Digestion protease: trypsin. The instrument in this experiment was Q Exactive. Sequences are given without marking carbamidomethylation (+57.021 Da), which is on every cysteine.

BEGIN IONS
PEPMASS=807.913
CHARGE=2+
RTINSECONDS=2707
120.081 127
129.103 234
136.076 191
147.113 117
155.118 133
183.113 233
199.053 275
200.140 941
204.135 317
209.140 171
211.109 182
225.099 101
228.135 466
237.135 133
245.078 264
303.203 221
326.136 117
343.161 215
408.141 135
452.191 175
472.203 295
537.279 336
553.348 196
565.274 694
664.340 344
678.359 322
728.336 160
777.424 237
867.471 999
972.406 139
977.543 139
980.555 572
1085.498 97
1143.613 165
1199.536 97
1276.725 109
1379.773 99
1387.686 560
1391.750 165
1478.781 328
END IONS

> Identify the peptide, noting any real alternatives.
NLDEYIGQEHIVGK - 0.99

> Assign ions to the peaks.
y1-H2O at 129.103, immonium Y at 136.076, y1 at 147.113, a2 at 200.140, y2 at 204.135, b2-NH3 at 211.109, b2 at 228.135, int. DE at 245.078, y3 at 303.203, b3-NH3 at 326.136, b3 at 343.161, int. DEY at 408.141, int. GQEH at 452.191, b4 at 472.203, y5 at 553.348, y8 at 867.471, y9 at 980.555, y10 at 1143.613, b10 at 1199.536, y12 at 1387.686